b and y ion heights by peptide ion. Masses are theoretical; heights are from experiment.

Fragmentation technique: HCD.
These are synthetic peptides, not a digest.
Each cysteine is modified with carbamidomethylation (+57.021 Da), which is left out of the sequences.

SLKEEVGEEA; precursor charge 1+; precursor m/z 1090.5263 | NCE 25
[
329.218 12.66 = b3
458.261 20.17 = b4
587.304 60.99 = b5
686.372 100.00 = b6
743.393 18.09 = b7
762.315 10.95 = y7
872.436 66.70 = b8
890.410 19.53 = y8
1001.479 66.21 = b9
]

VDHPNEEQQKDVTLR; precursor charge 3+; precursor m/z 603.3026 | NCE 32
[
175.119 15.54 = y1
215.103 2.21 = b2
288.203 2.36 = y2
352.162 32.20 = b3
389.251 7.60 = y3
449.214 1.88 = b4
488.319 18.79 = y4
558.804 6.62 = y9++
680.347 12.82 = y11++
692.300 2.80 = b6
728.873 100.00 = y12++
731.441 17.76 = y6
797.403 3.47 = y13++
821.342 9.15 = b7
859.500 9.44 = y7
949.401 2.86 = b8
987.558 3.50 = y8
1077.460 2.45 = b9
]

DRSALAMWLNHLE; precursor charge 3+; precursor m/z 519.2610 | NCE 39
[
148.060 18.36 = y1
261.145 11.77 = y2
398.203 28.08 = y3
430.204 22.12 = b4
512.246 19.52 = y4
543.289 45.31 = b5
614.326 100.00 = b6
625.330 18.20 = y5
745.366 46.70 = b7
811.410 14.36 = y6
931.445 5.55 = b8
]

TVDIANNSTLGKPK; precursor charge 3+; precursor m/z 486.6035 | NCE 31
[
147.113 6.82 = y1
201.123 100.00 = b2
244.166 44.78 = y2
271.687 1.43 = y5++
316.150 14.58 = b3
322.211 0.87 = y6++
365.727 0.95 = y7++
372.261 3.93 = y3
422.748 2.71 = y8++
429.234 1.87 = b4
429.282 20.61 = y4
479.769 10.95 = y9++
500.271 2.66 = b5
515.288 35.30 = y10++
542.366 19.32 = y5
571.830 14.69 = y11++
614.314 2.52 = b6
629.344 74.07 = y12++
643.414 18.30 = y6
678.878 5.21 = y13++
728.357 2.01 = b7
730.446 12.01 = y7
815.389 1.02 = b8
844.489 10.57 = y8
958.532 12.92 = y9
1029.569 15.80 = y10
]

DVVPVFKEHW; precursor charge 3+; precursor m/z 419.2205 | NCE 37
[
205.097 51.51 = y1
215.103 37.70 = b2
342.156 89.99 = y2
373.685 5.78 = y5++
471.199 31.03 = y3
471.745 50.93 = y7++
599.294 35.23 = y4
746.362 100.00 = y5
845.430 44.02 = y6
942.483 11.53 = y7
]

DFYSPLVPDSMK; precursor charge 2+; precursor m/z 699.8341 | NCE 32
[
147.113 9.72 = y1
263.103 42.90 = b2
278.153 2.70 = y2
365.185 11.51 = y3
426.166 15.36 = b3
443.739 22.78 = y8++
480.212 1.75 = y4
487.255 2.29 = y9++
513.198 6.47 = b4
577.265 100.00 = y5
676.333 16.76 = y6
723.335 1.47 = b6
789.417 7.16 = y7
822.403 0.87 = b7
886.470 60.55 = y8
973.502 27.69 = y9
1136.566 9.00 = y10
]

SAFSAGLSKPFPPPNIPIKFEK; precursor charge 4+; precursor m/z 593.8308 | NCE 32
[
147.113 13.51 = y1
159.076 58.54 = b2
276.155 6.81 = y2
306.145 19.47 = b3
381.231 34.42 = y6++
393.177 7.82 = b4
423.224 13.70 = y3
425.227 1.95 = b9++
427.252 8.51 = y11+++
464.214 2.42 = b5
508.626 1.91 = y13+++
543.321 8.24 = y9++
547.287 2.01 = b11++
551.319 14.56 = y4
551.324 14.56 = y14+++
591.848 47.66 = y10++
618.029 1.69 = y16+++
637.036 9.47 = y17+++
640.374 100.00 = y11++
660.715 14.39 = y18+++
664.403 4.93 = y5
689.726 14.15 = y19+++
713.908 3.66 = y12++
738.749 3.49 = y20+++
761.456 97.71 = y6
826.482 3.94 = y14++
869.998 14.06 = y15++
874.540 6.75 = y7
926.540 3.25 = y16++
955.051 11.73 = y17++
988.583 9.55 = y8
990.569 9.88 = y18++
1034.085 5.97 = y19++
1085.635 35.11 = y9
1107.620 2.57 = y20++
1182.688 26.17 = y10
1279.741 9.33 = y11
1523.862 3.66 = y13
]

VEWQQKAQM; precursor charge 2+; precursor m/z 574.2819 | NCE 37
[
150.058 55.03 = y1
229.118 100.00 = b2
278.117 17.82 = y2
349.154 8.64 = y3
415.198 14.58 = b3
460.226 24.15 = y7++
477.249 70.17 = y4
543.256 6.45 = b4
605.308 49.34 = y5
671.315 13.11 = b5
733.366 19.04 = y6
870.447 16.47 = b7
919.445 18.86 = y7
]

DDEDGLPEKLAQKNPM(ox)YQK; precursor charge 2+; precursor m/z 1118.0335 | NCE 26
[
275.171 6.39 = y2
360.104 3.28 = b3
438.235 9.37 = y3
475.131 2.33 = b4
532.152 16.85 = b5
585.270 2.33 = y4
645.236 20.79 = b6
682.323 45.97 = y5
682.871 4.67 = y11++
795.919 100.00 = y13++
852.461 6.32 = y14++
871.332 3.83 = b8
880.972 92.58 = y15++
924.461 11.95 = y7
938.485 13.73 = y16++
980.951 10.88 = b17++
999.427 1.77 = b9
1003.007 43.95 = y17++
1044.981 18.87 = b18++
1052.519 10.66 = y8
1060.520 32.79 = y18++
1112.511 18.44 = b10
1123.556 22.72 = y9
1183.548 9.22 = b11
1236.641 12.37 = y10
1311.606 7.74 = b12
1364.735 6.85 = y11
1439.701 13.70 = b13
1553.744 11.38 = b14
1590.831 22.12 = y13
]

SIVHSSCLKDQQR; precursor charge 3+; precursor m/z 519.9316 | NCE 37
[
175.119 26.86 = y1
201.123 78.61 = b2
300.192 2.42 = b3
303.178 9.44 = y2
306.161 5.12 = b6++
337.683 8.31 = y5++
394.225 4.83 = y6++
431.236 82.81 = y3
437.251 9.70 = b4
474.240 14.51 = y7++
517.756 18.64 = y8++
524.283 5.10 = b5
546.263 100.00 = y4
561.272 88.92 = y9++
564.279 1.09 = b10++
611.315 4.62 = b6
629.802 93.75 = y10++
674.358 58.59 = y5
679.336 27.17 = y11++
771.345 4.76 = b7
787.442 23.95 = y6
884.429 1.62 = b8
947.473 15.30 = y7
1034.505 38.79 = y8
1121.537 65.48 = y9
]

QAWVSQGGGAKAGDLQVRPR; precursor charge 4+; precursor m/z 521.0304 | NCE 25
[
200.103 6.78 = b2
384.746 11.12 = y6++
386.182 3.85 = b3
423.246 1.48 = y12+++
461.260 11.63 = y14+++
470.770 1.36 = y8++
485.251 1.65 = b4
503.946 9.85 = y15+++
506.288 1.46 = y9++
532.957 100.00 = y16+++
565.980 39.14 = y17+++
570.336 2.38 = y10++
628.006 30.74 = y18+++
651.685 3.58 = y19+++
657.315 1.55 = b14++
662.876 1.85 = y13++
691.387 12.15 = y14++
700.341 1.23 = b6
755.416 2.66 = y15++
798.932 10.99 = y16++
848.466 1.86 = y17++
]

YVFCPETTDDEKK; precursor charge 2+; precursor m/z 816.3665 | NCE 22
[
147.113 3.24 = y1
263.139 25.29 = b2
275.208 5.29 = y2
404.250 3.49 = y3
410.207 12.85 = b3
519.277 4.53 = y4
531.751 5.04 = y9++
570.238 21.17 = b4
611.766 19.78 = y10++
634.304 1.33 = y5
685.301 100.00 = y11++
734.835 8.33 = y12++
735.352 5.20 = y6
796.333 2.41 = b6
836.400 3.77 = y7
1062.495 90.43 = y9
1113.456 2.92 = b9
1222.526 24.38 = y10
1228.483 2.94 = b10
1357.525 4.77 = b11
1369.594 26.15 = y11
1485.620 1.32 = b12
]

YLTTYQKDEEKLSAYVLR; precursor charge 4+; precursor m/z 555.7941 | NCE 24
[
175.119 0.54 = y1
194.139 0.22 = y3++
275.671 0.62 = y4++
277.155 13.31 = b2
288.203 1.03 = y2
311.190 0.08 = y5++
354.706 0.15 = y6++
378.202 1.03 = b3
387.271 1.90 = y3
411.248 0.54 = y7++
441.570 0.08 = y11+++
475.295 0.83 = y8++
479.250 0.21 = b4
484.268 0.66 = y12+++
504.924 0.09 = b12+++
507.251 0.21 = b8++
526.954 0.42 = y13+++
533.935 0.10 = b13+++
539.816 1.81 = y9++
550.335 2.71 = y4
557.614 0.08 = b14+++
581.309 4.32 = y14+++
604.338 1.30 = y10++
614.991 7.89 = y15+++
621.372 2.17 = y5
636.293 0.13 = b10++
642.313 0.20 = b5
648.674 100.00 = y16+++
661.851 2.58 = y11++
686.369 17.93 = y17+++
700.341 0.11 = b11++
708.404 5.30 = y6
725.899 1.63 = y12++
756.883 0.10 = b12++
770.372 0.20 = b6
789.928 0.85 = y13++
800.399 0.13 = b13++
821.488 2.04 = y7
835.917 0.32 = b14++
871.460 2.31 = y14++
917.449 0.18 = b15++
921.983 0.58 = y15++
949.583 0.10 = y8
1013.494 0.11 = b8
]

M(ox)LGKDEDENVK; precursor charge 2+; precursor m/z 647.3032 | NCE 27
[
147.113 51.95 = y1
246.181 25.61 = y2
261.127 55.86 = b2
318.148 14.83 = b3
360.224 24.63 = y3
446.243 11.39 = b4
489.267 58.74 = y4
517.243 59.72 = y9++
524.716 44.46 = b9++
561.270 15.73 = b5
573.786 17.81 = y10++
604.294 20.65 = y5
690.313 9.52 = b6
733.336 20.67 = y6
805.340 46.58 = b7
848.363 67.38 = y7
934.382 13.89 = b8
976.458 23.61 = y8
1033.480 100.00 = y9
1048.425 41.70 = b9
1146.564 8.87 = y10
1147.494 34.30 = b10
]